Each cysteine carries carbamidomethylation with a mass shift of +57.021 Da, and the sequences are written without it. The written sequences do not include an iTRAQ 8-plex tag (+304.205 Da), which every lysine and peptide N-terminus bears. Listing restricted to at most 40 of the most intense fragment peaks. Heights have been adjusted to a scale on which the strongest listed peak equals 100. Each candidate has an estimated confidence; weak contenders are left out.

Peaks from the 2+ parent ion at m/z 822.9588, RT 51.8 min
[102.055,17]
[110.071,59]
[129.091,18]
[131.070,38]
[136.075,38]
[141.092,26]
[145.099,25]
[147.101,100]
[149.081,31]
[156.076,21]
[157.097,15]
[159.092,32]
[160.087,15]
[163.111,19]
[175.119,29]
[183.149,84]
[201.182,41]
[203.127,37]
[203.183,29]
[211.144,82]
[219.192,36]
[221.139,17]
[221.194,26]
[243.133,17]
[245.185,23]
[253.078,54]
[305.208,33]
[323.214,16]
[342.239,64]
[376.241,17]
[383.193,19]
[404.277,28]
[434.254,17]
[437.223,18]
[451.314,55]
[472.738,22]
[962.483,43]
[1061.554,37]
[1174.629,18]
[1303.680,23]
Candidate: ENQQSAVLEPLL - firm, 99%
Molecular formula: C65[13C]7H121N18[15N]O24 | Error: -0.4 ppm | Source protein: Putative Pyruvate dehydrogenase (C7M84_014531, A0A3R7M523) | Position in protein: 235-246 | Species: Penaeus vannamei | Neutral mass: 1643.903 Da
Labelled peaks: E immonium = 102.055, y2+ = 245.185, y3+ = 342.239, b1+ = 434.254, b6+ = 962.483, b7+ = 1061.554, b8+ = 1174.629, b9+ = 1303.680

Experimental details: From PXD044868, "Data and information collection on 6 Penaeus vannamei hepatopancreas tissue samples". Organism(s): Penaeus vannamei. The sample: material: hepatopancreas; treatment: white spot syndrome virus infection; time: 12 h post infection. The sample was digested using trypsin. Measured on Q Exactive HF.